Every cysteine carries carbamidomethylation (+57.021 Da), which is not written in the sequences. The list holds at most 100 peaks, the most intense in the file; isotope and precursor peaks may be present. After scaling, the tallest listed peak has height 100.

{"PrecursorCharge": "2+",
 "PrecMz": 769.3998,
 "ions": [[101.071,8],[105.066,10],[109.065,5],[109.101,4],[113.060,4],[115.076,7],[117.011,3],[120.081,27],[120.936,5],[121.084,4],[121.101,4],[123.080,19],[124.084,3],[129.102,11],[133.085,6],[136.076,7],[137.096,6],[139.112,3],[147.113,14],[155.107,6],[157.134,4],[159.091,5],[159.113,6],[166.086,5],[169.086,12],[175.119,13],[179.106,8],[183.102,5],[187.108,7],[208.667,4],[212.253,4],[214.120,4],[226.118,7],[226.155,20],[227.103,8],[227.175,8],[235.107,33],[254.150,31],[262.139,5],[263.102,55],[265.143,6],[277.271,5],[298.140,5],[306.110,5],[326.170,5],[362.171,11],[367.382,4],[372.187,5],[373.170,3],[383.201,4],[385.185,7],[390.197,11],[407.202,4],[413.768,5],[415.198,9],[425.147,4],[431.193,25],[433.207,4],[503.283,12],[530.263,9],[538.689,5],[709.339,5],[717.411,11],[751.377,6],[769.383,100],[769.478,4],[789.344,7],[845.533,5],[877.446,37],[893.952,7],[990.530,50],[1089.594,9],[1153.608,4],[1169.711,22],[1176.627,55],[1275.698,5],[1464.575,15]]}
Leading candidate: DFVSVICTLLQDK
Estimated probability: 0.99
Modifications: only the fixed ones; Elemental formula: C68H112N16O22S; Calculated mass: 1536.7858 Da; Precursor mass error: -0.5 ppm; Measured neutral mass: 1536.785 Da; Residues the ladder does not order: D1-F2, T8-L9
Fragment ions: b2 = 263.102, y10 = 1176.627, y8 = 990.530, y7 = 877.446, a2 = 235.107, immonium F = 120.081, b4-H2O = 431.193, y1 = 147.113, y4 = 503.283, y1-H2O = 129.102, y6 = 717.411, y3 = 390.197, b3 = 362.171, y9 = 1089.594, b5-H2O = 530.263, internal-LL = 227.175, immonium Q = 101.071, internal-VS = 187.108, internal-VS-CO = 159.113, y2 = 262.139, y3-H2O = 372.187, y11 = 1275.698, immonium F isotope = 121.084, y3-NH3 = 373.170

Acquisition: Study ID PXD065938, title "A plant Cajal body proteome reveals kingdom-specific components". The sample originates from Nicotiana benthamiana. The sample: material: leaf nuclear fractions and isolated Cajal bodies; extract: fluorescence-activated sorted nuclei and particles, crosslink reversed; method: label-free, Orbitrap Exploris 480, top20 HCD; pooled peak list. Proteins were digested with trypsin. The software merged each recognised isotope cluster into one peak at charge 1.